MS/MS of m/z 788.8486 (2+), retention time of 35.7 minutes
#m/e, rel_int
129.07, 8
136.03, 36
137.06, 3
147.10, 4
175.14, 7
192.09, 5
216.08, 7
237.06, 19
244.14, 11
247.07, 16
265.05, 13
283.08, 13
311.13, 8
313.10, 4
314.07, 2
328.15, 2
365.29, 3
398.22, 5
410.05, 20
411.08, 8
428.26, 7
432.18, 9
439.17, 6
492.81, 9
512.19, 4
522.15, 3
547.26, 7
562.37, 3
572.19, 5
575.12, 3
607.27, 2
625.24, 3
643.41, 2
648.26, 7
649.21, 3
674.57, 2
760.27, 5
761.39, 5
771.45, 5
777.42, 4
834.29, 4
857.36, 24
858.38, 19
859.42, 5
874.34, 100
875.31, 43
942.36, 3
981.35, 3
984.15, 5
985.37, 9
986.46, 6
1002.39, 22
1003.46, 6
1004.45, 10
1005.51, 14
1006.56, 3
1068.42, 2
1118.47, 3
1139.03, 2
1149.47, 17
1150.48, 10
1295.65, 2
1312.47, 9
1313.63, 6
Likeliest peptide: YTYFQPETDQER
Reliability: confident
Lower-ranked matches: n/a
Calculated mass: 1575.6842 Da; Bonds covered: 8 of 11; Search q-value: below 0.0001; Source protein: Protein transport protein Sec24C isoform X1 (sec24c.L, A0A8J0T9Y2); Taxon: Xenopus laevis
Labelled peaks: [(175.14, "y1"), (237.06, "a2"), (247.07, "b2-H2O"), (265.05, "b2"), (410.05, "b3-H2O"), (428.26, "b3"), (432.18, "y3"), (492.81, "y8-H2O++"), (648.26, "y5"), (649.21, "y5 iso1"), (760.27, "y6-NH3"), (777.42, "y6"), (857.36, "y7-NH3"), (874.34, "y7"), (875.31, "y7 iso1"), (985.37, "y8-NH3"), (986.46, "y8-NH3 iso1"), (1002.39, "y8"), (1003.46, "y8 iso1"), (1149.47, "y9"), (1150.48, "y9 iso1"), (1312.47, "y10"), (1313.63, "y10 iso1")]

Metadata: Organism: Xenopus laevis. For digestion, trypsin was used. Fragment spectra were generated by HCD and measured on Orbitrap Fusion. The fragment scans are low resolution (about ±0.5 m/z).